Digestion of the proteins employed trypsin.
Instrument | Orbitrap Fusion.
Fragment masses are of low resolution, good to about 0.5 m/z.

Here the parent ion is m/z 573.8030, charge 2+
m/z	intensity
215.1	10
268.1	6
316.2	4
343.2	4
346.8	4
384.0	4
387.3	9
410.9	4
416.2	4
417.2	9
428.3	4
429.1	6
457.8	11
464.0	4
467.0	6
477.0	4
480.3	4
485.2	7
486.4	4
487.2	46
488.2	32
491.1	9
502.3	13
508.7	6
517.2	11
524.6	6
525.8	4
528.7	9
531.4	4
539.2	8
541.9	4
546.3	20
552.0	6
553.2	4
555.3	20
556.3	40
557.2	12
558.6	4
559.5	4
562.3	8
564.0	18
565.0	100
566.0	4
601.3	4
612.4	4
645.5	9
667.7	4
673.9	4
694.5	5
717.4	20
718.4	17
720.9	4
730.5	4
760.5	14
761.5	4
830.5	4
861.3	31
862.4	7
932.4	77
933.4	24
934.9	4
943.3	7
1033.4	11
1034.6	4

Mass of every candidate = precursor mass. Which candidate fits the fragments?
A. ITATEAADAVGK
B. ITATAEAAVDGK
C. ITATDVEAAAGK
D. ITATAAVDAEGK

ITATDVEAAAGK, labeled C.

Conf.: 0.99
Fragment annotation:
  565.0 prec-H2O++
  932.4 y10
  861.3 y9
  933.4 y10 M+1
  546.3 y6
  760.5 y8
  502.3 b5
  517.2 y11++
  1033.4 y11
  457.8 y10-H2O++
  215.1 b2
  645.5 y7
  417.2 y5
  387.3 b4
  862.4 y9 M+1
  268.1 b3-H2O
  730.5 b7
  1034.6 y11 M+1
  761.5 y8 M+1
  601.3 b6